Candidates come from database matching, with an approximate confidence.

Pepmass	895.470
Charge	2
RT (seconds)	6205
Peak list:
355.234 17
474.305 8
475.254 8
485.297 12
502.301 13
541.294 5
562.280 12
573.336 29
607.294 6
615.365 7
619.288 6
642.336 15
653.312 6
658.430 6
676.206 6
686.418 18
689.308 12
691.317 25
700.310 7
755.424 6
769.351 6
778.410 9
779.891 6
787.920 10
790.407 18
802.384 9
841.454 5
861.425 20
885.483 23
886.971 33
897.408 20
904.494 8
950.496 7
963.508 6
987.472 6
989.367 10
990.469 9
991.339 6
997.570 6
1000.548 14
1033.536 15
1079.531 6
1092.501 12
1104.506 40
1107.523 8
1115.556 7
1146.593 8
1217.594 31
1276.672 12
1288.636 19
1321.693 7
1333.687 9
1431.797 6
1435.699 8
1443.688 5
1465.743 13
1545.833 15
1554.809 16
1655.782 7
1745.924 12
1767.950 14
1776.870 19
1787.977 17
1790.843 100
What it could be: {"ALGIFAINEAVESGDVGK": 0.99}
Elemental formula: C79H128N20O27 | Monoisotopic mass: 1788.9258 Da | Matched intensity: 32% | Backbone bonds with an ion: 10 of 17 | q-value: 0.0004 | Organism: Homo sapiens | Measured neutral mass: 1788.925 Da
Labelled peaks: 355.23 is b4, 474.31 is a5, 475.25 is y5, 502.30 is b5, 562.28 is y6, 573.34 is b6, 658.43 is a7, 686.42 is b7, 691.32 is y7, 861.43 is y9, 990.47 is y10, 1000.55 is b10, 1104.51 is y11, 1217.59 is y12, 1288.64 is y13, 1435.70 is y14

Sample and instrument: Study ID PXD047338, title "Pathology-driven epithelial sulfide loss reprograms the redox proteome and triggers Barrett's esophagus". The sample comes from Homo sapiens. Experimental condition: material: esophageal biopsy. Proteolysis: trypsin. Acquired on timsTOF Pro 2.